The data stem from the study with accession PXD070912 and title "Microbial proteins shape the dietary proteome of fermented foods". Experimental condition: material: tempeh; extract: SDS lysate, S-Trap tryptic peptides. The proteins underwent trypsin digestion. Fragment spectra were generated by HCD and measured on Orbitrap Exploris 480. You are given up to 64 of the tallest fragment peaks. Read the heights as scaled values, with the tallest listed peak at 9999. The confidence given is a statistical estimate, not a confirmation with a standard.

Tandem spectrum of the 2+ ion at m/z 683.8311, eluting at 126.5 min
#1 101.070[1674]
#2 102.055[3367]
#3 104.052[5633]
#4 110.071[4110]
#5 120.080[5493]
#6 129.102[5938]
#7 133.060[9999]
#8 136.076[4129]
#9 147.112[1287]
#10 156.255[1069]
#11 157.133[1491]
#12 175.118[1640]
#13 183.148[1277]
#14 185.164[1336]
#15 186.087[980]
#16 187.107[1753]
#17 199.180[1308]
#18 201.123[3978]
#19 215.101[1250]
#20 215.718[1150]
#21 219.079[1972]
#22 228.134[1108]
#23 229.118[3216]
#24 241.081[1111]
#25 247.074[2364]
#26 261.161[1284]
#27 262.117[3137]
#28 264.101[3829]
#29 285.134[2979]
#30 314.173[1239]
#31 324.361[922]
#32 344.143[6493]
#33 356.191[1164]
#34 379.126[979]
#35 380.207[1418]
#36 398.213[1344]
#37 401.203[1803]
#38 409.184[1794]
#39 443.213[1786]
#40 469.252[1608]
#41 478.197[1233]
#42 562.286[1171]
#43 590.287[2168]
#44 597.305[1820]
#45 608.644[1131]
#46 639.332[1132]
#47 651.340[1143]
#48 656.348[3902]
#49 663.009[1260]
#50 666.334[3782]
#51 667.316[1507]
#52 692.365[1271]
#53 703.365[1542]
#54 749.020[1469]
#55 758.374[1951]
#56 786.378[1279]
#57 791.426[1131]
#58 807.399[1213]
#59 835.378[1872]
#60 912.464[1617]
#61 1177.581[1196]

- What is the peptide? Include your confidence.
  DLDVFLSVVDMN (almost certain, 99%)

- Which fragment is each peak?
  immonium M 104.052
immonium F 120.080
y1 133.060
a2 201.123
b2 229.118
y2-NH3 247.074
y2 264.101
int VVD 314.173
b3 344.143
y3 379.126
int SVVD 401.203
b4 443.213
y4 478.197
b6 703.365

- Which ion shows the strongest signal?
  The ion y1 gives the peak at m/z 133.060; it corresponds to the last residue (N), charge 1+.

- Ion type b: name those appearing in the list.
  b2, b3, b4 and b6.

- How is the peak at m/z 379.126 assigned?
  m/z 379.126 corresponds to y3, i.e. the last 3 residues (DMN), charge 1+.

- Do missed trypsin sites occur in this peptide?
  None.